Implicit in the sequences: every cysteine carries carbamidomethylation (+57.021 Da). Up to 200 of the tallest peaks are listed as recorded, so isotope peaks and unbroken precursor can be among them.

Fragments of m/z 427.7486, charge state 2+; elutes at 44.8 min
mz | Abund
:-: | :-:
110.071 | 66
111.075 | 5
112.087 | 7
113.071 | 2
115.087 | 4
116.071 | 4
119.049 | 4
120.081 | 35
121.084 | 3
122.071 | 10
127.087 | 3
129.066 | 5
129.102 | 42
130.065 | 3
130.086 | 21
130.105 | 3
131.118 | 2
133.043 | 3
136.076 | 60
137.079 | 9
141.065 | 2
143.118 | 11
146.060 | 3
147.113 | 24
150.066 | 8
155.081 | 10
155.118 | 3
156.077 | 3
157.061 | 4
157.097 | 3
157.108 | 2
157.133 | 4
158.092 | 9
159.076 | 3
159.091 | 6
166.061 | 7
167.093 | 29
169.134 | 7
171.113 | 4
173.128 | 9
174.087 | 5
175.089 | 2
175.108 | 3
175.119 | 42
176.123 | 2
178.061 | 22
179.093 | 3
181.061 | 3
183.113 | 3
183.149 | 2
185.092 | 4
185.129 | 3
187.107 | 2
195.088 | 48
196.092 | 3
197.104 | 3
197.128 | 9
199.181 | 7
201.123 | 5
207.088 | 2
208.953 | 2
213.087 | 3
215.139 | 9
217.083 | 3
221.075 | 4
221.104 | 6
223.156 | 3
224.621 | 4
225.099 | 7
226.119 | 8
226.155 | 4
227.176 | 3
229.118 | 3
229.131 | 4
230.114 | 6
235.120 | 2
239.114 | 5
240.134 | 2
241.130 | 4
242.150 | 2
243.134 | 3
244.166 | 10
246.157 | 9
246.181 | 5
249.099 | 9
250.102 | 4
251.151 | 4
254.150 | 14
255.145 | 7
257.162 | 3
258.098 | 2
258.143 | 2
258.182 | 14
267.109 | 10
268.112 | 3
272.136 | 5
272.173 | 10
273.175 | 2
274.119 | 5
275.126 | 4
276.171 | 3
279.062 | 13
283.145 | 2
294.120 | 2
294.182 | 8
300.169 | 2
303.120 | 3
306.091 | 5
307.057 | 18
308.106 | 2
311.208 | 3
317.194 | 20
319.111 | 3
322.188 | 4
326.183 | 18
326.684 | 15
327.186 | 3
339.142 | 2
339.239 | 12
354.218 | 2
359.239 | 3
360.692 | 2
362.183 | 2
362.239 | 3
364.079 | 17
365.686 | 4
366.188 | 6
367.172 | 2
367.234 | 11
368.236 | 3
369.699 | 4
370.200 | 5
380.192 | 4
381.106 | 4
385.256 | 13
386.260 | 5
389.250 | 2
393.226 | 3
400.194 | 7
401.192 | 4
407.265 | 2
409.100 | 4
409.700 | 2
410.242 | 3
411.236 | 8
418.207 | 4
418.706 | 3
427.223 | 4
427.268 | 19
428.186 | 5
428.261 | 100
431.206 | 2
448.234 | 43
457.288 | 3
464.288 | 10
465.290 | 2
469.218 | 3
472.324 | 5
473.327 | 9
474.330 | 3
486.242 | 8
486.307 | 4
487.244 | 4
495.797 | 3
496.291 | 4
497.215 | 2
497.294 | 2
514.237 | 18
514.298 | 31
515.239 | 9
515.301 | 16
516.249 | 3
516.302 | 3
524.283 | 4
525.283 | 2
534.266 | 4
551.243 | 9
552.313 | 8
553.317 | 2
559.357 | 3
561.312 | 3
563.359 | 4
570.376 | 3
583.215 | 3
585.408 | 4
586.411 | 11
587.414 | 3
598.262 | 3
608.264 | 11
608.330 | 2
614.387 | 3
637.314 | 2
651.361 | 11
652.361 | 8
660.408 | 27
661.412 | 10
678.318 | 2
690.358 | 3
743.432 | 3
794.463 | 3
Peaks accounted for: [(147.113, "y1 +K"), (294.182, "y2 +F"), (407.265, "y3 +L"), (464.288, "y4 +G"), (563.359, "y5 +V"), (660.408, "y6 +P"), (195.088, "b2 +GH"), (448.234, "b5 +PVG"), (224.621, "b5²⁺"), (561.312, "b6 +L"), (129.102, "y1-H2O"), (130.086, "y1-NH3"), (276.171, "y2-H2O"), (167.093, "a2"), (254.150, "int PVG"), (367.234, "int PVGL"), (110.071, "imm. H"), (120.081, "imm. F"), (111.075, "imm. H isotope"), (121.084, "imm. F isotope"), (130.105, "y1-H2O isotope"), (196.092, "b2 isotope"), (368.236, "int PVGL isotope"), (465.290, "y4 isotope"), (661.412, "y6 isotope")]
Top hit: GHPVGLFK
Match probability: 99%
Not ruled out: none in contention
Modifications: none
Chemical formula: C41H63N11O9
Calculated mass: 853.4810 Da
Precursor error: +1.9 ppm
Intensity explained: 27%
Cleavages seen: 6 of 7
Precursor neutral mass: 853.483 Da
Cleavage: one end was not made by the enzyme

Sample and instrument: Enzymatic digestion was performed using trypsin. Acquisition details: instrument Orbitrap Exploris 480, fragmentation HCD.